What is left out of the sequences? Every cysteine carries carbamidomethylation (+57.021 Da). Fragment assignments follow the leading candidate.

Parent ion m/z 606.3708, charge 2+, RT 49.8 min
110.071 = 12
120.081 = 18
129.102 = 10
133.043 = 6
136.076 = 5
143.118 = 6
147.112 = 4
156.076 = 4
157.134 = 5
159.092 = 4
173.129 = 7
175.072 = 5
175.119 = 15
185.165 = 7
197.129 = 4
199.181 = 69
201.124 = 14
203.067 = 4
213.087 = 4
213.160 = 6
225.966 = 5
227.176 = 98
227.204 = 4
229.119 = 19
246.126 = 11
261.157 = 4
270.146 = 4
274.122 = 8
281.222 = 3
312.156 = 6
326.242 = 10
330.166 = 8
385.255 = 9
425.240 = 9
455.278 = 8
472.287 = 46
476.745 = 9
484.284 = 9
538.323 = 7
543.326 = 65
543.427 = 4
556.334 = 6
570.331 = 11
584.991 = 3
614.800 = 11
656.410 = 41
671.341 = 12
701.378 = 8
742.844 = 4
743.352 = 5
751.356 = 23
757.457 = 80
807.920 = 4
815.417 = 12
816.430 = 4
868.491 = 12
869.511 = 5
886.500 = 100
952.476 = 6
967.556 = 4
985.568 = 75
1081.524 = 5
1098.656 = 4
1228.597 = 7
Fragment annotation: {"175.119": "y1 +R", "472.287": "y4 +PSI", "543.326": "y5 +A", "656.410": "y6 +I", "757.457": "y7 +T", "886.500": "y8 +E", "985.568": "y9 +V", "1098.656": "y10 +L", "227.176": "b2 +LL", "326.242": "b3 +V", "556.334": "b5 +ET", "868.491": "y8-H2O", "967.556": "y9-H2O", "484.284": "y9-H2O^2", "538.323": "b5-H2O", "199.181": "a2", "173.129": "int SI-CO", "185.165": "int LV-CO", "201.124": "int SI", "213.160": "int LV", "229.119": "int VE", "312.156": "int VET-H2O", "330.166": "int VET"}
Proposed sequence: LLVETIAPSIR, probability 99%
Elemental formula: C55H98N14O16
Calculated monoisotopic mass: 1210.7285 Da
Share of listed intensity explained: 71%
Neutral mass: 1210.727 Da
Stretches of unproven order: P8-I10

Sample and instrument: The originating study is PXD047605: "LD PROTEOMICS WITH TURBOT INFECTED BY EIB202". Organism of origin: Scophthalmus maximus. Protein cleavage by trypsin. Acquired on Q Exactive HF with HCD.